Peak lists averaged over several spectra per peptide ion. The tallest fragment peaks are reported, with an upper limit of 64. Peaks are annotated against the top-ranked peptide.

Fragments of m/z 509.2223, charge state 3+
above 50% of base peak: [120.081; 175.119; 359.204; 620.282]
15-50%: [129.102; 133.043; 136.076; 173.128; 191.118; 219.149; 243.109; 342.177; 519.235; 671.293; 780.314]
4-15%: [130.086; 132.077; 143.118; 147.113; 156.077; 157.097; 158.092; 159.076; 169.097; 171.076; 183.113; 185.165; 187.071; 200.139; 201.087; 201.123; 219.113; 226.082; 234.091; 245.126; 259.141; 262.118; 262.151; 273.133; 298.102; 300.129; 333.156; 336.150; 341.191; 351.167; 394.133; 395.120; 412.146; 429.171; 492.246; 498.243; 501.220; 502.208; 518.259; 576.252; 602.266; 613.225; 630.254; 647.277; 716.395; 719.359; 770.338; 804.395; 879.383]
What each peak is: F immonium = 120.081; C(cam) immonium = 133.043; y1-NH3 = 158.092; int GE-CO = 159.076; y1 = 175.119; int GE = 187.071; a2 = 191.118; b2 = 219.113; int NQ = 243.109; y2-NH3 = 245.126; int FN = 262.118; y2 = 262.151; int NQG = 300.129; b3 = 333.156; y3-H2O = 341.191; y3-NH3 = 342.177; y3 = 359.204; int NQGE = 429.171; y4-H2O = 501.220; y4-NH3 = 502.208; y4 = 519.235; y5-H2O = 602.266; y5 = 620.282; b6-NH3 = 630.254; b6 = 647.277; y6 = 780.314; y7 = 879.383
Suggested sequence: AFNQGEVC[Carbamidomethyl]TC[Carbamidomethyl]PSR [99%]
Molecular formula: C61H96N20O22S2
Calculated mass: 1524.6449 Da
Matched intensity: 65%
Protein: Aldehyde dehydrogenase B (aldB, P37685)
Protein's organism: Escherichia coli

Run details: Sampled organism(s): Escherichia coli. Which fragmentation method? HCD.